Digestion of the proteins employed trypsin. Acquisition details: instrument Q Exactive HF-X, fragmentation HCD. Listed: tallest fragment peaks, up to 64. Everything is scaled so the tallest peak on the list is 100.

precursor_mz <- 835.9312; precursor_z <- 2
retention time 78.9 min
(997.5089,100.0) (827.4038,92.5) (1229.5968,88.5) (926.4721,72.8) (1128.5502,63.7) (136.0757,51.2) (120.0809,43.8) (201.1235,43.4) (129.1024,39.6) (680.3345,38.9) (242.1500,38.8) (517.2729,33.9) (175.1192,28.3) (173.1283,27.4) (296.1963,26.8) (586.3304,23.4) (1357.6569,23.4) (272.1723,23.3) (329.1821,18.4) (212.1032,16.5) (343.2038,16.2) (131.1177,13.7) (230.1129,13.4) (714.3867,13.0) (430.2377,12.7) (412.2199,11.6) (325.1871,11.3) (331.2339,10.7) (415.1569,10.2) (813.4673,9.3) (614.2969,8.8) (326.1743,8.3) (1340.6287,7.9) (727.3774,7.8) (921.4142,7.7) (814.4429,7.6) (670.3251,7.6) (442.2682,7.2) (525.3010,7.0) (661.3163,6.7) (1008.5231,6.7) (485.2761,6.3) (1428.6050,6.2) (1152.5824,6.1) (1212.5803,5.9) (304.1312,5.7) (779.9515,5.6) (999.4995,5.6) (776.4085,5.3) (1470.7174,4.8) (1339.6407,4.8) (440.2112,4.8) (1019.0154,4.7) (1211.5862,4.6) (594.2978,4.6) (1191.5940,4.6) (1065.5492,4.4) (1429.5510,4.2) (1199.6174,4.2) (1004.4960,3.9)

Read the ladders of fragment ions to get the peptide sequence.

The neutral mass calculated from the precursor m/z 835.9312 and charge 2+ is 1669.848 Da.

With water plus a proton (19.018) as the starting point, the y ladder from the C-terminus reads:
y1 175.1192: +156.1014 = R
y2 272.1723: +97.0531 = P
y3 343.2038: +71.0315 = A
y4 430.2377: +87.0339 = S
y5 517.2729: +87.0352 = S
y6 680.3345: +163.0616 = Y
y7 827.4038: +147.0693 = F
y8 926.4721: +99.0683 = V
y9 997.5089: +71.0368 = A
y10 1128.5502: +131.0413 = M
y11 1229.5968: +101.0466 = T
y12 1357.6569: +128.0601 = Q
From the final y ion to the whole peptide (MH+): 313.20 = residues left unassigned

b series, read from the N-terminus, starting from a proton (1.007):
b2 201.1235: +200.1162 = a mass that would fit L/I + S, or T + V
b4 442.2682: +241.1447 = a mass that would fit L/I + Q

The complement of y 1357.6569 lies 113.08 from b 201.1235: L/I

Result: (200.1162 Da)LQTMAVFYSSAPR, incomplete where a mass is shown. L is written for L/I.

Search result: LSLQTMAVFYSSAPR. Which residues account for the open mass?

200.1162 = LS (calculated 200.116)
Its calculated mass is 1669.850 Da, and the precursor gives 1669.848.

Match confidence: secure, 99%
What each peak is: 997.5089 y9+ | 827.4038 y7+ | 1229.5968 y11+ | 926.4721 y8+ | 1128.5502 y10+ | 136.0757 Y immonium | 120.0809 F immonium | 201.1235 b2+ | 680.3345 y6+ | 242.1500 internal LQ | 517.2729 y5+ | 175.1192 y1+ | 173.1283 a2+ | 296.1963 b3-H2O+ | 1357.6569 y12+ | 272.1723 y2+ | 329.1821 internal SLQ | 212.1032 internal QT-H2O | 343.2038 y3+ | 230.1129 internal QT | 430.2377 y4+ | 1340.6287 y12-NH3+ | 727.3774 b7-H2O+ | 670.3251 y12-H2O++ | 442.2682 b4+ | 525.3010 b5-H2O+ | 1212.5803 y11-NH3+ | 304.1312 internal TMA | 1339.6407 y12-H2O+ | 1211.5862 y11-H2O+